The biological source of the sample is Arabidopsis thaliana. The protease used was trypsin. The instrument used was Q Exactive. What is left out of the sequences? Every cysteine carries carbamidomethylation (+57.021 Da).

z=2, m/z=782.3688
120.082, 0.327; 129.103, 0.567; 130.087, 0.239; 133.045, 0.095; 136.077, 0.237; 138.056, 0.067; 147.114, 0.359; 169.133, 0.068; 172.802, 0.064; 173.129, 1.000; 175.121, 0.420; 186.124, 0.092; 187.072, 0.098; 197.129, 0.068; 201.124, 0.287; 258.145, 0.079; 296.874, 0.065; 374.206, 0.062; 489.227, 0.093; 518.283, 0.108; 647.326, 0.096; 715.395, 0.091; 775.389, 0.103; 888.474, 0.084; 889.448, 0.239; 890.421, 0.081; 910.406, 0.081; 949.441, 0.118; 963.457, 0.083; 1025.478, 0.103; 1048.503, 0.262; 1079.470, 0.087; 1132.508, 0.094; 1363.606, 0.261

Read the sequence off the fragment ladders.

The precursor's neutral mass is 1562.723 Da, given m/z 782.3688 and charge 2+.

The y series goes from the C-terminus, and its starting value is water plus a proton (19.018):
y1 147.114: +128.096 = K
y? 518.283: +371.169 = an open gap
y? 647.326: +129.043 = E
y? 775.389: +128.063 = Q
y? 888.474: +113.085 = L/I
y? 1048.503: +160.029 = C(+57.02)
y? 1363.606: +315.103 = a gap that may be E + W (this step gives no order)
Between the last y ion and the whole peptide (MH+): 200.12 = a gap that may be L/I + S, or T + V (this step gives no order)

The b-ion series, read from the N-terminus, with a start of 1.007 (one proton):
b2 201.124: +200.117 = a gap that may be L/I + S, or T + V (this step gives no order)
b3 258.145: +57.021 = G

b 258.145 plus y 1048.503 differs from the neutral mass plus two protons by 258.09 = a gap consistent with E + E

Partial sequence: <200.117>G<258.09>CLQE<371.169>K. L is written for L/I.

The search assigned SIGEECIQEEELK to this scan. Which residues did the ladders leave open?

- SI: calculated 200.116, observed 200.117
- EE: calculated 258.085, observed 258.09
- EEL: calculated 371.169, observed 371.169
Whole peptide: calculated 1562.713 Da, measured 1562.723.

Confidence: confident
Peak assignments: y1-H2O at 129.103, y1-NH3 at 130.087, imm. C(cam) at 133.045, y1 at 147.114, a2 at 173.129, int. GE at 187.072, b2 at 201.124, b3 at 258.145, y4 at 518.283, y5 at 647.326, y6 at 775.389, y7 at 888.474, y8 at 1048.503, y11 at 1363.606